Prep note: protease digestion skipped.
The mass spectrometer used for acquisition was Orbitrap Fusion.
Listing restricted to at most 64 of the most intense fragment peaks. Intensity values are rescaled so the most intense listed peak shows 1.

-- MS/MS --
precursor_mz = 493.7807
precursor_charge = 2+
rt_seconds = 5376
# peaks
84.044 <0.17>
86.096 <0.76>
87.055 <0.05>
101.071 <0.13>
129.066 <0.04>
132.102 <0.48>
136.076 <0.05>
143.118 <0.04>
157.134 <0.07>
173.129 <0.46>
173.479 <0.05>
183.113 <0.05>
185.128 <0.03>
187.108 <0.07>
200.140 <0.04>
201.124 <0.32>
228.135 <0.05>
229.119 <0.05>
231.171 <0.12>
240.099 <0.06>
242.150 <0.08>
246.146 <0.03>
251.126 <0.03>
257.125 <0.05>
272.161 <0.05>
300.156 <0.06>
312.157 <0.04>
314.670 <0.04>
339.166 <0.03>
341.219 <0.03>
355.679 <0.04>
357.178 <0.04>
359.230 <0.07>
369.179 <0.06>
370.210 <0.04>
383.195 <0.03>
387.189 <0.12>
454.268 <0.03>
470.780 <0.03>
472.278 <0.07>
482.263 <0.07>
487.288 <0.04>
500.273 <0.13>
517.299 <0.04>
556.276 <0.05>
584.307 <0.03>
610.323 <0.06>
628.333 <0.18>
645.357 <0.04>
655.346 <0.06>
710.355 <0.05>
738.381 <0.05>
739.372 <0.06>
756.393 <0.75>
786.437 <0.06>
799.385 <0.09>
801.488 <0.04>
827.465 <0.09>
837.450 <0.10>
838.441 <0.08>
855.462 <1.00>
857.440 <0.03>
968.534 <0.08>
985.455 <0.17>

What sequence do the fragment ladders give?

A neutral mass of 985.547 Da follows from the precursor at m/z 493.7807 with charge 2+.

y series, read from the C-terminus, beginning at water plus a proton (19.018):
y1 132.102: +113.084 = L/I
y2 231.171: +99.069 = V
y3 359.230: +128.059 = Q
y4 487.288: +128.058 = Q
y(n) 786.437: +299.149 = a gap that could be L/I + W
Remainder from the last y ion to MH+: 200.12 = a gap that could be L/I + S, or T + V

Reading the b ions from the N-terminus, with a proton (1.007) as the start:
b2 201.124: +200.117 = a gap that could be L/I + S, or T + V
b3 272.161: +71.037 = A
b4 387.189: +115.028 = D
b5 500.273: +113.084 = L/I
b6 628.333: +128.060 = Q
b7 756.393: +128.060 = Q
b8 855.462: +99.069 = V
From the end of the b ladder to the whole peptide (MH+, less water): 113.08 = L/I

Together the steps give [200.117]ADLQQVL, with each open stretch written as its mass. Each L may be isoleucine.

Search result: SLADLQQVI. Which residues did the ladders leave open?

200.117: SL, 200.116 by calculation
Peptide mass: 985.544 Da (calculated).

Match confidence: secure
Identified fragments: imm. Q-NH3 (84.044) | imm. L/I (86.096) | imm. Q (101.071) | y1 (132.102) | int(LA-CO) (157.134) | a2 (173.129) | b2-H2O (183.113) | int(LA) (185.128) | int(QV-CO) (200.140) | b2 (201.124) | int(QV) (228.135) | int(DL) (229.119) | y2 (231.171) | int(LQ) (242.150) | int(QQ) (257.125) | b3 (272.161) | int(LAD) (300.156) | y3-H2O (341.219) | int(DLQ) (357.178) | y3 (359.230) | b4-H2O (369.179) | int(LQQ) (370.210) | b4 (387.189) | a5 (472.278) | b5-H2O (482.263) | y4 (487.288) | b5 (500.273) | b6-H2O (610.323) | b6 (628.333) | b7-H2O (738.381) | b7-NH3 (739.372) | b7 (756.393) | y7 (786.437) | a8 (827.465) | b8-H2O (837.450) | b8-NH3 (838.441) | b8 (855.462)